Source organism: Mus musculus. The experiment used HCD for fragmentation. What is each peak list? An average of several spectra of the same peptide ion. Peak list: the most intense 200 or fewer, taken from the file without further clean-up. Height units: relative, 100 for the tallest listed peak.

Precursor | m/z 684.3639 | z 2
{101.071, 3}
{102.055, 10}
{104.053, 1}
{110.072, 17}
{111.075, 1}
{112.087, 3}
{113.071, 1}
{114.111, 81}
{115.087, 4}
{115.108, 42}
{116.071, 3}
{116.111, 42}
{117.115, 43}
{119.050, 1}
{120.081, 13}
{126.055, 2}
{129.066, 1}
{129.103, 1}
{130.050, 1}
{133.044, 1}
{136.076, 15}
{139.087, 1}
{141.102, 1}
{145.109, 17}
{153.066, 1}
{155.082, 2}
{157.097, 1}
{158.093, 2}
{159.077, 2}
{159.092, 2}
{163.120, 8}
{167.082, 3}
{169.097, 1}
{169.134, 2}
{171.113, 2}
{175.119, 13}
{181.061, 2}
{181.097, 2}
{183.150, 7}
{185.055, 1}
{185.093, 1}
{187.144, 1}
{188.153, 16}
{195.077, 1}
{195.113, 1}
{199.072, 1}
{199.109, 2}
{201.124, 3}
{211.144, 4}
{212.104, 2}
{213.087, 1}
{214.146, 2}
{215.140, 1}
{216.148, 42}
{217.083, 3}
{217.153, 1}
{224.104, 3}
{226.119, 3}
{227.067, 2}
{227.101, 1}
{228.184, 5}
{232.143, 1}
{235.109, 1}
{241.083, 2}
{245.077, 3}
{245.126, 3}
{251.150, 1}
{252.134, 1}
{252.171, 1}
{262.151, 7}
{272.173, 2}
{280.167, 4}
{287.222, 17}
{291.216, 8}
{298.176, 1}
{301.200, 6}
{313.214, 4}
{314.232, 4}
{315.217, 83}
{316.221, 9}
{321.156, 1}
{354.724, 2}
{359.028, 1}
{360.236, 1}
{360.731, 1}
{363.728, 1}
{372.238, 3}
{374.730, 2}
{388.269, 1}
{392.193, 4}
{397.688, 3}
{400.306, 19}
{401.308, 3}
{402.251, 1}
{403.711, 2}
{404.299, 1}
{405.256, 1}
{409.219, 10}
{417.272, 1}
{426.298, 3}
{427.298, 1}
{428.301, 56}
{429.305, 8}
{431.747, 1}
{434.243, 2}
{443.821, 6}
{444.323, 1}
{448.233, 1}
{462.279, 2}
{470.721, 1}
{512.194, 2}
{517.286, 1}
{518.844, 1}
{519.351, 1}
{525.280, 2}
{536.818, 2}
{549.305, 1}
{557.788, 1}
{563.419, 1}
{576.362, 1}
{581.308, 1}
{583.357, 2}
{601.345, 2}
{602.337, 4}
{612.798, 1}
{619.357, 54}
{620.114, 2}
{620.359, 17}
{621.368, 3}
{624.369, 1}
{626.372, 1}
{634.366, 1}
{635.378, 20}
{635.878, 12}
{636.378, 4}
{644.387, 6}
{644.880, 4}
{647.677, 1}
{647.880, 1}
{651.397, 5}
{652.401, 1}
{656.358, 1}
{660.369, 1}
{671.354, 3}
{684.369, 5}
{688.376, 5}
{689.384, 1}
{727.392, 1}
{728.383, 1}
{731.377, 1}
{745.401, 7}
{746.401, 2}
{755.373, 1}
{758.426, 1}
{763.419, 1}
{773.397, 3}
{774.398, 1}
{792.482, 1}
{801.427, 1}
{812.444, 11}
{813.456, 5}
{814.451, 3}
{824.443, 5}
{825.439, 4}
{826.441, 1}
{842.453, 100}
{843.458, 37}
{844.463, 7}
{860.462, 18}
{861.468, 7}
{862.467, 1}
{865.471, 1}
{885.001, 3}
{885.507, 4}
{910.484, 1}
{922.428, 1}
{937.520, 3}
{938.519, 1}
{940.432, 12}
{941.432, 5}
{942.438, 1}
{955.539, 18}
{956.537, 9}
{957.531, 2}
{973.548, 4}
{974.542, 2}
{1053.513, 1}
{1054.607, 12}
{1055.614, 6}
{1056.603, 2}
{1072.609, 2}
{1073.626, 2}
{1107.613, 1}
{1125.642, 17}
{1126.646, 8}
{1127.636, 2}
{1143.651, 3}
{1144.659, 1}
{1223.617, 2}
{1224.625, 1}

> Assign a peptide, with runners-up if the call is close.
[iTRAQ4plex]-AVLPGS[Phospho]PIFSR
Probability correct: 0.99
Competing matches: none found

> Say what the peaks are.
112.087 -> R-NH3 immonium | 114.111 -> tag reporter | 115.108 -> tag reporter | 116.111 -> tag reporter | 117.115 -> tag reporter | 120.081 -> F immonium | 145.109 -> cleaved tag | 155.082 -> internal-PG | 158.093 -> y1-NH3+ | 175.119 -> y1+ | 183.150 -> internal-LP-CO | 188.153 -> a1+ | 211.144 -> internal-LP | 216.148 -> b1+ | 217.153 -> b1+ 13C | 235.109 -> internal-FS | 245.126 -> y2-NH3+ | 262.151 -> y2+ | 287.222 -> a2+ | 315.217 -> b2+ | 316.221 -> b2+ 13C | 392.193 -> y3-NH3+ | 400.306 -> a3+ | 401.308 -> a3+ 13C | 409.219 -> y3+ | 428.301 -> b3+ | 429.305 -> b3+ 13C | 470.721 -> y8++ | 601.345 -> y5-H2O+ | 602.337 -> y5-NH3+ | 619.357 -> y5+ | 620.359 -> y5+ 13C | 621.368 -> y5+ 13C2 | 635.378 -> p-H3PO4++ | 635.878 -> p-H3PO4++ 13C | 636.378 -> p-H3PO4++ 13C2 | 651.397 -> b6-H3PO4+ | 652.401 -> b6-H3PO4+ 13C | 684.369 -> p++ | 688.376 -> y6-H3PO4+ | 689.384 -> y6-H3PO4+ 13C | 745.401 -> y7-H3PO4+ | 746.401 -> y7-H3PO4+ 13C | 842.453 -> y8-H3PO4+ | 843.458 -> y8-H3PO4+ 13C | 844.463 -> y8-H3PO4+ 13C2 | 922.428 -> y8-H2O+ | 940.432 -> y8+ | 941.432 -> y8+ 13C | 942.438 -> y8+ 13C2 | 955.539 -> y9-H3PO4+ | 956.537 -> y9-H3PO4+ 13C | 957.531 -> y9-H3PO4+ 13C2 | 1053.513 -> y9+ | 1054.607 -> y10-H3PO4+ | 1055.614 -> y10-H3PO4+ 13C | 1056.603 -> y10-H3PO4+ 13C2

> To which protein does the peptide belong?
RelA-associated inhibitor (Ppp1r13l, Q5I1X5), residues 389 to 399.